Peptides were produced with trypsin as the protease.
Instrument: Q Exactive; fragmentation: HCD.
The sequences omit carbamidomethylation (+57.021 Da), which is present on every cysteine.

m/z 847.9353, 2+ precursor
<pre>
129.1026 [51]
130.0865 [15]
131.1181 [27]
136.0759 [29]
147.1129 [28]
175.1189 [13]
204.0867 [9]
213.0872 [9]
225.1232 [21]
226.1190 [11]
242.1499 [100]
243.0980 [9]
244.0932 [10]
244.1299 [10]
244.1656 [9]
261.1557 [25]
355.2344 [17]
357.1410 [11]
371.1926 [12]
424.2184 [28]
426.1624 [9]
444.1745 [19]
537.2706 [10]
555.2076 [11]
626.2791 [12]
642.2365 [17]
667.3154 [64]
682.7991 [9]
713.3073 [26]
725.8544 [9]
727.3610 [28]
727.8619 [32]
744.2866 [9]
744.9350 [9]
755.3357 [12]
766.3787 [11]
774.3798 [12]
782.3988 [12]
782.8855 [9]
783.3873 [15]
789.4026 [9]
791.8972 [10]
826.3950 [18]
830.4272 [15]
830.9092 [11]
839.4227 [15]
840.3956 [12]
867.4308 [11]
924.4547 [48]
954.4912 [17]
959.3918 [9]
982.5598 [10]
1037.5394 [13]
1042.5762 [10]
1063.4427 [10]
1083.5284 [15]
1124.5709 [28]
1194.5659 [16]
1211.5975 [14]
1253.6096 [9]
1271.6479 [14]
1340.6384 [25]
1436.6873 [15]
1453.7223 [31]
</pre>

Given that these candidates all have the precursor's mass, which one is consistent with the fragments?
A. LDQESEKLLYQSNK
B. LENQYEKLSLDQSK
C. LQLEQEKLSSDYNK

Option C: LQLEQEKLSSDYNK.

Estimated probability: 99%
Marked peaks: 129.10 y1-H2O+, 130.09 y1-NH3+, 136.08 imm. Y, 147.11 y1+, 225.12 b2-NH3+, 242.15 b2+, 244.13 y2-NH3+, 261.16 y2+, 355.23 b3+, 371.19 internal-QLE, 424.22 y3+, 626.28 y5+, 713.31 y6+, 727.36 y12++, 727.86 y12++ M+1, 782.89 y13-NH3++, 783.39 y13-NH3++ M+1, 826.40 y7+, 839.42 precursor-NH3++, 954.49 y8+, 982.56 b8+, 1083.53 y9+, 1194.57 y10-NH3+, 1211.60 y10+, 1271.65 b11+, 1340.64 y11+, 1436.69 y12-NH3+, 1453.72 y12+